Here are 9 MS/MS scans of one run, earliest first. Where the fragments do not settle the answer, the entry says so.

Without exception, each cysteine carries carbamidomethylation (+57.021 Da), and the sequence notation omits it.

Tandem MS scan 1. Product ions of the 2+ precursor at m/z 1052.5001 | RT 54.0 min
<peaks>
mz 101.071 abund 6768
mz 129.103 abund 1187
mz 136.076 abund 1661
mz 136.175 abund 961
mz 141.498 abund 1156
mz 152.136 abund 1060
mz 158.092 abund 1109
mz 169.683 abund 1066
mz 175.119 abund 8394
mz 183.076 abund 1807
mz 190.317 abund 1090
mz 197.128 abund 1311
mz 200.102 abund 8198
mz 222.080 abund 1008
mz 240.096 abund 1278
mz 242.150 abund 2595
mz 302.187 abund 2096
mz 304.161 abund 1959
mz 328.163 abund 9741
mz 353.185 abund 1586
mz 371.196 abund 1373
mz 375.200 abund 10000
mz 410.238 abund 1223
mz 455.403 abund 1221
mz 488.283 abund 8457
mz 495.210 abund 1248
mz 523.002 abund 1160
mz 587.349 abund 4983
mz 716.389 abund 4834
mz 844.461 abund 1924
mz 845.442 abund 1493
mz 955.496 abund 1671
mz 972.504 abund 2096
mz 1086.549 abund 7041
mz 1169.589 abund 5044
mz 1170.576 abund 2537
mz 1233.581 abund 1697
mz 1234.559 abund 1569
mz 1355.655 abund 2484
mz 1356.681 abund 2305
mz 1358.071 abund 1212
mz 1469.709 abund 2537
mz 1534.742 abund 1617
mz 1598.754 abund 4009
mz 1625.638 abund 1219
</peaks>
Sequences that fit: {"AQQLENWM[Oxidation]NQQEVLAER as its M+1 isotope": "98%"}
Formula: C88H139N27O31S
Bonds covered: 12 of 16
Organism: Phaeodactylum tricornutum
Precursor neutral mass: 2102.986 Da (M+1 peak)
Fragment assignments:
* 101.071 = immonium Q
* 158.092 = y1-NH3
* 175.119 = y1
* 183.076 = b2-NH3
* 200.102 = b2
* 242.150 = internal QL
* 304.161 = y2
* 328.163 = b3
* 375.200 = y3
* 488.283 = y4
* 587.349 = y5
* 716.389 = y6
* 844.461 = y7
* 955.496 = y8-NH3
* 972.504 = y8
* 1086.549 = y9
* 1169.589 = y10-CH4SO
* 1233.581 = y10
* 1469.709 = y12-CH4SO
* 1598.754 = y13-CH4SO

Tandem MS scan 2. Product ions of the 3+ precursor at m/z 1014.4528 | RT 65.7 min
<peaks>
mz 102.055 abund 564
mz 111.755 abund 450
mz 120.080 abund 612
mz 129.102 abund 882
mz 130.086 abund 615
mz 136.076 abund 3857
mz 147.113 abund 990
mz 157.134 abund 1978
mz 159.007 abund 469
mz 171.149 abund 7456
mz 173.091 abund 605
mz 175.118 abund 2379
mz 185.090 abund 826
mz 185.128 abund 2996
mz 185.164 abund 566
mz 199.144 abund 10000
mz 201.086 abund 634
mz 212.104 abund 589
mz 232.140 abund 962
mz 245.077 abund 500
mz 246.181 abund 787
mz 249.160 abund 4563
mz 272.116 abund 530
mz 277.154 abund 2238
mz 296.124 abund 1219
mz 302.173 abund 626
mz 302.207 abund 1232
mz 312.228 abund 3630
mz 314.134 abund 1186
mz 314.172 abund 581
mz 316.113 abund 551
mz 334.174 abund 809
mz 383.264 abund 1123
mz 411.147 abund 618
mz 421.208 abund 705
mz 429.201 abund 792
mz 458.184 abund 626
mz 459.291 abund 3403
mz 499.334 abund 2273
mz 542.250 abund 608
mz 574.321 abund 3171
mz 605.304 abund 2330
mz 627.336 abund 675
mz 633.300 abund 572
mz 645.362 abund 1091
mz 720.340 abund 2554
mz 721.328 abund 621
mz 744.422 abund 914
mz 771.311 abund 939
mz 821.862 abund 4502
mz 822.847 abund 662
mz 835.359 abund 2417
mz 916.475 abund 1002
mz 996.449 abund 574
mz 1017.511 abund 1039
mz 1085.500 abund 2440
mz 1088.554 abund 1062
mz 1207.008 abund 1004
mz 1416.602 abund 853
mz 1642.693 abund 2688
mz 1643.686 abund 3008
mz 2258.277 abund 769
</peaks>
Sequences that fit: {"VVLAEDPSEVENDPESEDHIDDEMLGR as its M+2 isotope": "90%"}
Formula: C125H195N33O53S
Bonds covered: 12 of 26
Organism: Phaeodactylum tricornutum
Precursor neutral mass: 3040.337 Da (M+2 peak)
Fragment assignments:
* 102.055 = immonium E
* 157.134 = internal LA-CO
* 171.149 = a2
* 173.091 = internal AE-CO
* 175.118 = y1
* 185.090 = internal PS
* 185.128 = internal LA
* 199.144 = b2
* 201.086 = internal AE
* 232.140 = y2
* 245.077 = internal ED
* 296.124 = internal PSE-H2O
* 312.228 = b3
* 314.134 = internal PSE
* 314.172 = internal LAE
* 316.113 = internal AED
* 383.264 = b4
* 458.184 = internal VEND
* 605.304 = y5
* 627.336 = b6
* 720.340 = y6
* 821.862 = y14²⁺
* 835.359 = y7
* 1085.500 = y9
* 1207.008 = y21²⁺
* 1416.602 = y12
* 1642.693 = y14
* 1643.686 = y14 M+1

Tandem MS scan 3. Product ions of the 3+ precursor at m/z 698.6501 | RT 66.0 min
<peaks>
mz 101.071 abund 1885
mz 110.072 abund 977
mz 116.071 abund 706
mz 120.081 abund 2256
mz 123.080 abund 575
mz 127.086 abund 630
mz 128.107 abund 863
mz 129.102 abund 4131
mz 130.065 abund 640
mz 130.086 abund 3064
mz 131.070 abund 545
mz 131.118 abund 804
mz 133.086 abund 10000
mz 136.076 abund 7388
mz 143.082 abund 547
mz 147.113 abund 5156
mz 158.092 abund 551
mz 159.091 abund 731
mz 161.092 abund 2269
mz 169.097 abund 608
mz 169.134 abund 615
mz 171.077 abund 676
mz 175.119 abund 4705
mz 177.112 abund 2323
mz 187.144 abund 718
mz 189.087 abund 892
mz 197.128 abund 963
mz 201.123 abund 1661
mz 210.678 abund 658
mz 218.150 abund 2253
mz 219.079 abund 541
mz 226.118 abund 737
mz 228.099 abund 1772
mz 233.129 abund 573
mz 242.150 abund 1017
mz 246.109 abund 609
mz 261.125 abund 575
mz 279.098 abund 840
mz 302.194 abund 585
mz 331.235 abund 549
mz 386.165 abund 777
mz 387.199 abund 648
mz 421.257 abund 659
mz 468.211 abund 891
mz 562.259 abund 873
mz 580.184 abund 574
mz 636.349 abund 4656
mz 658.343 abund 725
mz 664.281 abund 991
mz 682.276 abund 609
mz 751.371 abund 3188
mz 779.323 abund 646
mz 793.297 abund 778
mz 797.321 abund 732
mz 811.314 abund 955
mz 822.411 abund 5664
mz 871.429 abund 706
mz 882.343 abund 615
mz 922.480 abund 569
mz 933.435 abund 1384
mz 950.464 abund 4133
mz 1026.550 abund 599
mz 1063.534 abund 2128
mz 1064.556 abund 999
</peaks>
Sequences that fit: {"TSGASDYEAM[Oxidation]LQADSQFVR as its M+2 isotope": "99%"}
Formula: C87H134N24O34S
Bonds covered: 12 of 18
Organism: Phaeodactylum tricornutum
Precursor neutral mass: 2092.928 Da (M+2 peak)
Fragment assignments:
* 101.071 = immonium Q
* 120.081 = immonium F
* 136.076 = immonium Y
* 158.092 = y1-NH3
* 161.092 = a2
* 171.077 = b2-H2O
* 175.119 = y1
* 189.087 = b2
* 219.079 = internal AM[Oxidation]
* 228.099 = b3-H2O
* 242.150 = internal LQ
* 246.109 = b3
* 261.125 = internal M[Oxidation]L
* 279.098 = internal DY
* 386.165 = b5-H2O
* 421.257 = y3
* 636.349 = y5
* 682.276 = b7
* 751.371 = y6
* 793.297 = b8-H2O
* 811.314 = b8
* 822.411 = y7
* 882.343 = b9
* 933.435 = y8-NH3
* 950.464 = y8
* 1063.534 = y9

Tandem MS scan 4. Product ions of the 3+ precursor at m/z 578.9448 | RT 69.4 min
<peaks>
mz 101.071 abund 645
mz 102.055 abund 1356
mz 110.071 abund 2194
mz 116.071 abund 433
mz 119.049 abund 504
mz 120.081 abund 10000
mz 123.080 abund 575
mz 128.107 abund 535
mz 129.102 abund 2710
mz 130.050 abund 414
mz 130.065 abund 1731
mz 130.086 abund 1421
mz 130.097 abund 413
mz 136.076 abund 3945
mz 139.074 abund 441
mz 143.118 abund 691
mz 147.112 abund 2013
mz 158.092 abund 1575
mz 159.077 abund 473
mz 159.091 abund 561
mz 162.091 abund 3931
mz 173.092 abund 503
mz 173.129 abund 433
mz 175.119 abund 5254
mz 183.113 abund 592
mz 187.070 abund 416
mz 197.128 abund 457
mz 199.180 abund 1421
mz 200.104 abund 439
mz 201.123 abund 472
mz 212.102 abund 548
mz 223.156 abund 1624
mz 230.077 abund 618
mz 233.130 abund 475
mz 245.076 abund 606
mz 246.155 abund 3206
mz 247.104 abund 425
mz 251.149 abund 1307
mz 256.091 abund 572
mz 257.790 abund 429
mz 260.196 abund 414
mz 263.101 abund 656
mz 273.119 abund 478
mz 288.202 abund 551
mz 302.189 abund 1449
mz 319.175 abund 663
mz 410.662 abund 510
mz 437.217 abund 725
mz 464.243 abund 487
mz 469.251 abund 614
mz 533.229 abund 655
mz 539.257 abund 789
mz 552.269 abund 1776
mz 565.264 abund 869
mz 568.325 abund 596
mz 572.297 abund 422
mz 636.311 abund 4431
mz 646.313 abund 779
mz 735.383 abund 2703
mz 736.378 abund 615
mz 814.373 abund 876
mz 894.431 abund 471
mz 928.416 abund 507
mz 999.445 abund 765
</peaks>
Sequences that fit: {"HIETAFDNAVAQFDR as its M+1 isotope": "99%"}
Formula: C76H112N22O25
Bonds covered: 9 of 14
Organism: Phaeodactylum tricornutum
Precursor neutral mass: 1733.813 Da (M+1 peak)
Fragment assignments:
* 101.071 = immonium Q
* 102.055 = immonium E
* 110.071 = immonium H
* 120.081 = immonium F
* 158.092 = y1-NH3
* 173.092 = internal TA
* 175.119 = y1
* 200.104 = internal AQ
* 223.156 = a2
* 230.077 = internal DN
* 251.149 = b2
* 263.101 = internal FD
* 273.119 = y2-NH3
* 437.217 = y3
* 552.269 = b5
* 565.264 = y4
* 636.311 = y5
* 735.383 = y6
* 814.373 = b7
* 928.416 = b8
* 999.445 = b9

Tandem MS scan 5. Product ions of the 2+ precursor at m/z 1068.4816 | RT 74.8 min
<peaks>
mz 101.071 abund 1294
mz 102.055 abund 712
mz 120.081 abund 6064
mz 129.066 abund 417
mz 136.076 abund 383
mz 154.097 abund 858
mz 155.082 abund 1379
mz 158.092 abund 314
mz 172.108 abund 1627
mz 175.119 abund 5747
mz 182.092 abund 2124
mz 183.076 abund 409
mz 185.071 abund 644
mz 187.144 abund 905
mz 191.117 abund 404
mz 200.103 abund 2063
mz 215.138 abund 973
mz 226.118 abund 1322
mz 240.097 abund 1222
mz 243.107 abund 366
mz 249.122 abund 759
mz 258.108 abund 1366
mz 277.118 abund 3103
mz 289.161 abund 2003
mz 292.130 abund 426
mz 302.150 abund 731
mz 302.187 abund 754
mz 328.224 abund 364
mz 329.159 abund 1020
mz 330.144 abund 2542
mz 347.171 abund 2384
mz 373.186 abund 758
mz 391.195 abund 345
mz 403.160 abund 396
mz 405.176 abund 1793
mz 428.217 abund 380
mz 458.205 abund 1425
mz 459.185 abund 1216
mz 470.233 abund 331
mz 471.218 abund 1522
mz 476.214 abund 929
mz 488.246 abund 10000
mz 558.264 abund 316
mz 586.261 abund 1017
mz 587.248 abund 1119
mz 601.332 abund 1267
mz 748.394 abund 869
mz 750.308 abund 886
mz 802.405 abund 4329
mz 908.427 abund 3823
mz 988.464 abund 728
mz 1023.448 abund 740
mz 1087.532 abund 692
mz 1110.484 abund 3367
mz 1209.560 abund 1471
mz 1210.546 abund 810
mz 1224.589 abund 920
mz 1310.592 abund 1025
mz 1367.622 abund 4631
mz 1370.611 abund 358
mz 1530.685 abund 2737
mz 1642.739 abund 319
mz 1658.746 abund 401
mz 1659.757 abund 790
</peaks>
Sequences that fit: {"QAFEQYGTVSDCFLPTDR as its M+2 isotope": "99%"}
Formula: C93H136N24O32S
Bonds covered: 15 of 17
Organism: Phaeodactylum tricornutum
Precursor neutral mass: 2134.949 Da (M+2 peak)
Fragment assignments:
* 101.071 = a1
* 102.055 = immonium E
* 120.081 = immonium F
* 136.076 = immonium Y
* 158.092 = y1-NH3
* 172.108 = a2
* 175.119 = y1
* 182.092 = b2-H2O
* 183.076 = b2-NH3
* 200.103 = b2
* 240.097 = internal EQ-H2O
* 249.122 = internal FE-CO
* 258.108 = internal EQ
* 277.118 = internal FE
* 292.130 = internal QY
* 329.159 = b3-H2O
* 330.144 = b3-NH3
* 347.171 = b3
* 373.186 = y3-H2O
* 391.195 = y3
* 405.176 = internal FEQ
* 458.205 = b4-H2O
* 459.185 = b4-NH3
* 470.233 = y4-H2O
* 471.218 = y4-NH3
* 476.214 = b4
* 488.246 = y4
* 586.261 = b5-H2O
* 587.248 = b5-NH3
* 601.332 = y5
* 748.394 = y6
* 750.308 = b6-NH3
* 908.427 = y7
* 1023.448 = y8
* 1110.484 = y9
* 1209.560 = y10
* 1310.592 = y11
* 1367.622 = y12
* 1530.685 = y13
* 1658.746 = y14
* 1659.757 = y14 M+1

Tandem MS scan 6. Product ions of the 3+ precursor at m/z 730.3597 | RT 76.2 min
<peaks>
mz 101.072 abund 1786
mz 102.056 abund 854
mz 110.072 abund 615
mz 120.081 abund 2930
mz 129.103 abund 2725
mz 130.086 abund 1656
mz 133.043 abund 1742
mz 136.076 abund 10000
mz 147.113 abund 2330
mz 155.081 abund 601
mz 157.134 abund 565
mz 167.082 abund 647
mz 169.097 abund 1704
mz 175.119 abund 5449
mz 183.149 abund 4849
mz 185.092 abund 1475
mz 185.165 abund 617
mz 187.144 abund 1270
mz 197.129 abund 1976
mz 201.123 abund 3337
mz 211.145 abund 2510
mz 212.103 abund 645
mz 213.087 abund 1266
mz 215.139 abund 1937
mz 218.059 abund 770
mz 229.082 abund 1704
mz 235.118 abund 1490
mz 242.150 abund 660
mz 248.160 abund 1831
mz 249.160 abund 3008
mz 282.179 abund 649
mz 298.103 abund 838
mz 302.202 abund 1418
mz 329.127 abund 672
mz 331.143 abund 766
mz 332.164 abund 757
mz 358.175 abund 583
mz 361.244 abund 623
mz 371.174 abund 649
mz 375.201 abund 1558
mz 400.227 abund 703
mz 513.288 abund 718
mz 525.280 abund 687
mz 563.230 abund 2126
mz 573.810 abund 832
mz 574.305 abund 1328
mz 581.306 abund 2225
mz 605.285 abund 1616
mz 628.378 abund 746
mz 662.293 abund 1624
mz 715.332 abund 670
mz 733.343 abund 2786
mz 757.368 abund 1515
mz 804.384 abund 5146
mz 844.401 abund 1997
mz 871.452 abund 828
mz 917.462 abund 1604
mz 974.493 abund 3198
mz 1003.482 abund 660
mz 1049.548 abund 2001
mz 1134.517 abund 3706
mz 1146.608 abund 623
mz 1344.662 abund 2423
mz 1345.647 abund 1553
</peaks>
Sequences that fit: {"LAM[Oxidation]ACPALPLCGLAQTEAER as its M+1 isotope": "99%"}
Formula: C91H154N26O30S3
Bonds covered: 11 of 19
Organism: Phaeodactylum tricornutum
Precursor neutral mass: 2188.057 Da (M+1 peak)
Fragment assignments:
* 101.072 = immonium Q
* 102.056 = immonium E
* 133.043 = immonium C(cam)
* 157.134 = a2
* 175.119 = y1
* 242.150 = internal GLA
* 282.179 = internal PAL
* 329.127 = internal ACP
* 331.143 = internal LCG
* 332.164 = b3
* 358.175 = y3-NH3
* 371.174 = internal PLC
* 375.201 = y3
* 563.230 = b5
* 605.285 = y5
* 715.332 = y6-H2O
* 733.343 = y6
* 804.384 = y7
* 844.401 = b8
* 917.462 = y8
* 974.493 = y9
* 1134.517 = y10
* 1344.662 = y12

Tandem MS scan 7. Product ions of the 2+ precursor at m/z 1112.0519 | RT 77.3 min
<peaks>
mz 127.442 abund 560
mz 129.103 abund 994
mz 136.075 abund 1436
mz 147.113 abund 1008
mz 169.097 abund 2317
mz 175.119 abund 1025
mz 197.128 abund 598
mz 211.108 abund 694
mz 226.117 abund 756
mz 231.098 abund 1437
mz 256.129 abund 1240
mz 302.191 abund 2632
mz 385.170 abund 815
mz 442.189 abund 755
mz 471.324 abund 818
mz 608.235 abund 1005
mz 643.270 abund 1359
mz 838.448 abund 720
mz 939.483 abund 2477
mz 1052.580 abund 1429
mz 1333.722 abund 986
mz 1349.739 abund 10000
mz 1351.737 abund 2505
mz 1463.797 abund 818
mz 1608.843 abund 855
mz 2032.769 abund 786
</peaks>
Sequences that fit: {"TEPASEGSNPSILTSTSLAGFR as its M+1 isotope": "90%"}
Formula: C94H152N26O36
Bonds covered: 7 of 21
Organism: Phaeodactylum tricornutum
Precursor neutral mass: 2222.089 Da (M+1 peak)
Fragment assignments:
* 169.097 = internal PA
* 175.119 = y1
* 231.098 = b2
* 256.129 = internal PAS
* 385.170 = internal EPAS
* 838.448 = y8
* 939.483 = y9
* 1052.580 = y10
* 1349.739 = y13
* 1463.797 = y14

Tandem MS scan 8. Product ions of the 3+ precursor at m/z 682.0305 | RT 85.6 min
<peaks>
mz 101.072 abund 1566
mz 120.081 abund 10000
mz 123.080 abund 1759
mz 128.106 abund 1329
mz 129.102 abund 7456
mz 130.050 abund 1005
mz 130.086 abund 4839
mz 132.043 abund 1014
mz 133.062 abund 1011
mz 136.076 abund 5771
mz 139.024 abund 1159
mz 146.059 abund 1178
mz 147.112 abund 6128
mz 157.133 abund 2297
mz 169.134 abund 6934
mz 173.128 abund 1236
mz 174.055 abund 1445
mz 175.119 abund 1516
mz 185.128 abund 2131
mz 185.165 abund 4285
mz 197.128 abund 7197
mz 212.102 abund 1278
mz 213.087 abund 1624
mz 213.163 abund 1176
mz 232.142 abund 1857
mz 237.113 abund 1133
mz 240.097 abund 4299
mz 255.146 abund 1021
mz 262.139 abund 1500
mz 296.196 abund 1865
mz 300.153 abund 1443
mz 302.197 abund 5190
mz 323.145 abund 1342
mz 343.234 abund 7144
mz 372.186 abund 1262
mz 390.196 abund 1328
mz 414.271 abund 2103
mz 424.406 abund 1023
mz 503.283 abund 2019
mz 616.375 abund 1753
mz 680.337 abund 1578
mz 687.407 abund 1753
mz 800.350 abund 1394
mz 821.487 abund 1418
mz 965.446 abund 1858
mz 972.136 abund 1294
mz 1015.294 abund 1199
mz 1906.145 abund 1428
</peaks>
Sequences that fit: {"VLPVVFDAGTNNEALLQDK as its M+1 isotope": "85%"}
Formula: C91H147N23O30
Bonds covered: 7 of 18
Organism: Phaeodactylum tricornutum
Precursor neutral mass: 2043.070 Da (M+1 peak)
Fragment assignments:
* 101.072 = immonium Q
* 120.081 = immonium F
* 129.102 = y1-H2O
* 130.086 = y1-NH3
* 147.112 = y1
* 185.165 = a2
* 213.163 = b2
* 262.139 = y2
* 296.196 = internal PVV
* 372.186 = y3-H2O
* 390.196 = y3
* 503.283 = y4
* 616.375 = y5
* 687.407 = y6

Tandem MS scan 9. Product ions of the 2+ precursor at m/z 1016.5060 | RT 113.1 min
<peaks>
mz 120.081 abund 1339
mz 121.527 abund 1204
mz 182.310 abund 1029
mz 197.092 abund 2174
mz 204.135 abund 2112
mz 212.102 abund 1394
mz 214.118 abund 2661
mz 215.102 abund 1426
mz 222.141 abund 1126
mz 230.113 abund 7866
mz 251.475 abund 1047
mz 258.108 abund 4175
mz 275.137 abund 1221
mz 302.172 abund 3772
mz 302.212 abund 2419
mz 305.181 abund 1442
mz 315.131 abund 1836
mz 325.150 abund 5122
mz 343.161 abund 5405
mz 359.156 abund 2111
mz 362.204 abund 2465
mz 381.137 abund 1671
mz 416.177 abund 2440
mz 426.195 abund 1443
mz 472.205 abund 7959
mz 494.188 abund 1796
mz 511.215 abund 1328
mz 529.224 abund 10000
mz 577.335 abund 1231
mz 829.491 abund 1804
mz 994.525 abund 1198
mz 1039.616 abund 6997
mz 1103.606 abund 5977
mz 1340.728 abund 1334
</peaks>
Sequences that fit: {"[Acetyl]-ATQEGVWDPLGLM[Oxidation]TLGTGK": "40%"}
Precursor neutral mass: 2030.997 Da
Fragment assignments:
* 197.092 = b2-H2O
* 204.135 = y2
* 212.102 = internal TQ-H2O
* 215.102 = b2
* 230.113 = internal TQ
* 258.108 = internal QE
* 305.181 = y3
* 315.131 = internal QEG
* 325.150 = b3-H2O
* 343.161 = b3
* 359.156 = internal TQE
* 362.204 = y4
* 416.177 = internal TQEG
* 472.205 = b4
* 511.215 = b5-H2O
* 529.224 = b5
* 1039.616 = y11-CH4SO
* 1103.606 = y11
* 1340.728 = y13-CH4SO

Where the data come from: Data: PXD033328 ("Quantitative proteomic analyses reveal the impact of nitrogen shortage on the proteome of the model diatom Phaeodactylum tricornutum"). Sample organism: Phaeodactylum tricornutum. Conditions of this sample: strain: Pt1 CCMP2561; material: cells; time: 7 days. Protein digestion was performed with trypsin. Setup: Q Exactive HF, HCD.